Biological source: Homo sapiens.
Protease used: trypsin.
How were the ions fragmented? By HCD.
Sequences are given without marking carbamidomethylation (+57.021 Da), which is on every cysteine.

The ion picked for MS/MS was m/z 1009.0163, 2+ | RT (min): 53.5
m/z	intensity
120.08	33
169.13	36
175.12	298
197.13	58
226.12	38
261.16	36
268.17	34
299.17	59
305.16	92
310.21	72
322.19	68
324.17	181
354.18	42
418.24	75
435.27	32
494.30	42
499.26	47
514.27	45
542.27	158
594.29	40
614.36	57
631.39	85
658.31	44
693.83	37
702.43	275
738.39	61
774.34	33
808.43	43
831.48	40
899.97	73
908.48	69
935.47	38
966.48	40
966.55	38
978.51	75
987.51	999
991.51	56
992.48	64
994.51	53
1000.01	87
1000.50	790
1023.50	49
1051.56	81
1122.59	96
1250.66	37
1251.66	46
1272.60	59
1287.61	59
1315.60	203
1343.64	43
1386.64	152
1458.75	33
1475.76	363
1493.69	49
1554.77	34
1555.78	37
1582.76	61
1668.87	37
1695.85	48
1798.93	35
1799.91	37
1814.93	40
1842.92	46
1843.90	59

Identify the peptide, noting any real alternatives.
[Carbamyl]-SAPSRPQQAGYEAPVLFR, confident

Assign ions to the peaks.
- 120.08: F immonium
- 169.13: int PV-CO
- 175.12: y1
- 197.13: int PV
- 226.12: int PQ
- 261.16: int LF
- 268.17: int APV
- 305.16: y2-NH3
- 310.21: int PVL
- 322.19: y2
- 354.18: int PQQ
- 418.24: y3-NH3
- 435.27: y3
- 514.27: a5
- 542.27: b5
- 614.36: y5-NH3
- 631.39: y5
- 658.31: b12++
- 693.83: b13++
- 702.43: y6
- 738.39: y13++
- 831.48: y7
- 899.97: y16-NH3++
- 908.48: y16++
- 935.47: y17-NH3++
- 966.48: b9
- 1000.01: precursor-H2O++
- 1000.50: precursor-NH3++
- 1023.50: b10
- 1051.56: y9
- 1122.59: y10
- 1250.66: y11
- 1251.66: y11 iso1
- 1287.61: a12
- 1315.60: b12
- 1386.64: b13
- 1458.75: y13-NH3
- 1475.76: y13
- 1554.77: a15
- 1555.78: a15 iso1
- 1582.76: b15
- 1695.85: b16
- 1798.93: y16-NH3
- 1814.93: a17
- 1842.92: b17